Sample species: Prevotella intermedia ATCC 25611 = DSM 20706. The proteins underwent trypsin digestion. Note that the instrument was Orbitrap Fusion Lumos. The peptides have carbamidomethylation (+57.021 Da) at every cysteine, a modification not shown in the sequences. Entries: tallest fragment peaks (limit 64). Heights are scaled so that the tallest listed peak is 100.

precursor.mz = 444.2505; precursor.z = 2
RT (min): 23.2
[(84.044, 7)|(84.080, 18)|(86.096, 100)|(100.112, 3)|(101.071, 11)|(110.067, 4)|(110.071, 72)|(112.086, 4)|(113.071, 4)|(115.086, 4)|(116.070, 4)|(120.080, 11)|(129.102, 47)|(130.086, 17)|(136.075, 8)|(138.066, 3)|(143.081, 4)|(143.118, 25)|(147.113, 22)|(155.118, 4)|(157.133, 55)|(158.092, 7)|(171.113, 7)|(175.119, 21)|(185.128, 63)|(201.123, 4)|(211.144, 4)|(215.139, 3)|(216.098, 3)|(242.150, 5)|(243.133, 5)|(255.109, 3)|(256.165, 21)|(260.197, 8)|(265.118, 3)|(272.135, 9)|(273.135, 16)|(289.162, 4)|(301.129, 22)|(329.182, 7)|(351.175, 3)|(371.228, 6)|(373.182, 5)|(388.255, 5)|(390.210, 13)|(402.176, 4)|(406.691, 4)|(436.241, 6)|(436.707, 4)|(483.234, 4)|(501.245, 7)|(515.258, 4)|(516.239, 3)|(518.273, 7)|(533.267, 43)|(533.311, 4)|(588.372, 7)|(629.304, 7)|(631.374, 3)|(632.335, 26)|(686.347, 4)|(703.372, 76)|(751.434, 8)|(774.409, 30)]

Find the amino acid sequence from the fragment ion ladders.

Precursor neutral mass is 886.486 Da (m/z 444.2505, charge state 2+).

We read the y series from the C-terminus, starting from water plus a proton (19.018):
y1 175.119: +156.101 = R
y2 289.162: +114.043 = N
y3 390.210: +101.048 = T
y4 533.267: +143.057 = E(+14.02)
y5 632.335: +99.068 = V
y6 703.372: +71.037 = A
y7 774.409: +71.037 = A
The whole peptide (MH+) lies 113.08 above the last y ion, matching L/I

The b-ion series, read from the N-terminus, with a start of 1.007 (one proton):
b2 185.128: +184.121 = tentatively A + L/I, order unknown
b3 256.165: +71.037 = A

It matches LAAVE[Methyl]TNR, which is 886.487 Da by calculation. Caveat: nothing in these steps tells L from I.

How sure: 0.90
Fragment ions:
immonium L/I: 86.096
immonium R-17: 112.086
internal AA-28: 115.086
internal AA: 143.081
internal AV-28: 143.118
a2: 157.133
y1-17: 158.092
internal AV: 171.113
y1: 175.119
b2: 185.128
internal VE[Methyl]-28: 215.139
internal TN: 216.098
internal AAV: 242.150
internal VE[Methyl]: 243.133
b3: 256.165
y2-17: 272.135
y2: 289.162
y3-17: 373.182
y3: 390.210
y4-18: 515.258
y4-17: 516.239
y4: 533.267
y5: 632.335
y6-17: 686.347
y6: 703.372
y7: 774.409